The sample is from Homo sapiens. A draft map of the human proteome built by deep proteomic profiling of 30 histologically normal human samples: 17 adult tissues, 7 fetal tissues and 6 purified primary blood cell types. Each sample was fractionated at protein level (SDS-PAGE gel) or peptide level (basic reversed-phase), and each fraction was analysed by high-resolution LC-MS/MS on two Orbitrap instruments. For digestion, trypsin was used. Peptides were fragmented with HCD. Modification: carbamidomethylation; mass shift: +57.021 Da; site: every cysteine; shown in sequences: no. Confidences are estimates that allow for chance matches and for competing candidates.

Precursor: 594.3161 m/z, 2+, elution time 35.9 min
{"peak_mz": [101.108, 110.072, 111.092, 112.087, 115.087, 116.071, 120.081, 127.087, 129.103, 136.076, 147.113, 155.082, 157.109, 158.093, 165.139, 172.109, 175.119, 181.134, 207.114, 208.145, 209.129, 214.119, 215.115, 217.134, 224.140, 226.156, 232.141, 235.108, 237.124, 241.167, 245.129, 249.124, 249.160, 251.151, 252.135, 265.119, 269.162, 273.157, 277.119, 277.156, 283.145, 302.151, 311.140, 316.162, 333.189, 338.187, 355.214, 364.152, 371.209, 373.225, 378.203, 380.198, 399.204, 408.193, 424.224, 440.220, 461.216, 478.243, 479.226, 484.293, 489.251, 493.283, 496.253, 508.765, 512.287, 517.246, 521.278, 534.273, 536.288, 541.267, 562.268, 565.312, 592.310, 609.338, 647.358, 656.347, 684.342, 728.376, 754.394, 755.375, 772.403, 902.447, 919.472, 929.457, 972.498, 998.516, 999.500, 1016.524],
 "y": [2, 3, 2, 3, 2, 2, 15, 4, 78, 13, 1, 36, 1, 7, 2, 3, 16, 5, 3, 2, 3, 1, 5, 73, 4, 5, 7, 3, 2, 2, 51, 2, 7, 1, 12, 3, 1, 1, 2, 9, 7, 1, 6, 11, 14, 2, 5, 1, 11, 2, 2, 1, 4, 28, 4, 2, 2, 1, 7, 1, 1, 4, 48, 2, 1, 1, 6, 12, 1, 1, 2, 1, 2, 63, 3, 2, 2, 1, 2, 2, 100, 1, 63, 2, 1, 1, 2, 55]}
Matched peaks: 175.119 [y1], 232.141 [y2], 333.189 [y3], 496.253 [y4], 609.338 [y5], 772.403 [y6], 919.472 [y7], 1016.524 [y8], 508.765 [y8^2], 172.109 [b1], 269.162 [b2], 157.109 [y1-H2O], 158.093 [y1-NH3], 215.115 [y2-NH3], 316.162 [y3-NH3], 478.243 [y4-H2O], 479.226 [y4-NH3], 592.310 [y5-NH3], 754.394 [y6-H2O], 755.375 [y6-NH3], 902.447 [y7-NH3], 998.516 [y8-H2O], 999.500 [y8-NH3], 251.151 [b2-H2O], 252.135 [b2-NH3], 399.204 [b3-NH3], 562.268 [b4-NH3], 241.167 [a2], 217.134 [internal-PF-CO], 237.124 [internal-YT-CO], 245.129 [internal-PF], 249.160 [internal-YL-CO], 265.119 [internal-YT], 277.156 [internal-YL], 283.145 [internal-FY-CO], 311.140 [internal-FY], 378.203 [internal-LYT], 408.193 [internal-PFY], 424.224 [internal-FYL], 440.220 [internal-YLY], 521.278 [internal-PFYL], 541.267 [internal-YLYT], 684.342 [internal-PFYLY], 101.108 [immonium K], 112.087 [immonium R-NH3], 120.081 [immonium F], 136.076 [immonium Y]
Possible sequences:
1) (carb)-KPFYLYTGR [very strong, 99%]
PTMs: carbamylation on the N-terminus | Monoisotopic mass: 1186.6135 Da | Error: +3.5 ppm | Intensity explained: 75% | Protein match: Tryptophan--tRNA ligase, cytoplasmic (WARS1, P23381) | Order not fixed by the main ion series: none